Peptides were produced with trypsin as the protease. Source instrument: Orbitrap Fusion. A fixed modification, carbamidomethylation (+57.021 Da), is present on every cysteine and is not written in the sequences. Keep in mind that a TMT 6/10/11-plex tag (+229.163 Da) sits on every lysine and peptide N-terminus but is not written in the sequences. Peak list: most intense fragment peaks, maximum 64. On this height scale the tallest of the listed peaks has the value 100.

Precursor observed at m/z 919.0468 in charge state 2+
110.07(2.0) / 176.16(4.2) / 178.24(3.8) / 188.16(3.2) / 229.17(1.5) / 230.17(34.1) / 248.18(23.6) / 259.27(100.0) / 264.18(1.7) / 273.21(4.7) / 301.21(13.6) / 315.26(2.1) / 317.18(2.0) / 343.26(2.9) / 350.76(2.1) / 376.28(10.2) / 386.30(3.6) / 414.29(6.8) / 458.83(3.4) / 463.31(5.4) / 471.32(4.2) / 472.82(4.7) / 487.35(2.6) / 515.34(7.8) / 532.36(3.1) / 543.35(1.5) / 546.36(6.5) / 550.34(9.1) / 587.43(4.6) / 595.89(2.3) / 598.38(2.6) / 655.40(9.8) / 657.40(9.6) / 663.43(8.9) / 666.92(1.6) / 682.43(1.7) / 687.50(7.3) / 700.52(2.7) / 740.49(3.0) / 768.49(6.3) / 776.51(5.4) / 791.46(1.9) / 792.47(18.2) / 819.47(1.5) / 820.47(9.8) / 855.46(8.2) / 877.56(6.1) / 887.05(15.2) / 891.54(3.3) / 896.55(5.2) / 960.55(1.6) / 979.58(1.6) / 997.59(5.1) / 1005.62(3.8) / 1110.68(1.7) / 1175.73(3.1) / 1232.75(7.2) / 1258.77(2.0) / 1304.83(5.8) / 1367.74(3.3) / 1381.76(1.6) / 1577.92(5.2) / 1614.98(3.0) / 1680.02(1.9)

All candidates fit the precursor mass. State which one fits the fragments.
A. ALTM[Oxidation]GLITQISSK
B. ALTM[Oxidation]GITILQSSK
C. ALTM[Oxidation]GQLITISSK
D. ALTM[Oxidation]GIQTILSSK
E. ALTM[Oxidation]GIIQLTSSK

Chosen: D (ALTM[Oxidation]GIQTILSSK). Match counts for b and y ions: 9 for A, 8 for B, 10 for C, 12 for D and 8 for E.

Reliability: high
Ions assigned: {"230.17": "intact tag", "887.05": "precursor-CH4SO^2+", "301.21": "b1", "376.28": "y1", "655.40": "b5-CH4SO", "550.34": "y3", "663.43": "y4", "515.34": "b3", "414.29": "b2", "768.49": "b6-CH4SO", "877.56": "y6", "463.31": "y2", "776.51": "y5", "896.55": "b7-CH4SO", "997.59": "b8-CH4SO", "273.21": "a1", "1005.62": "y7", "386.30": "a2", "1175.73": "y9", "598.38": "b4-CH4SO", "487.35": "a3", "1258.77": "y10-CH4SO", "1110.68": "b9-CH4SO", "960.55": "b7"}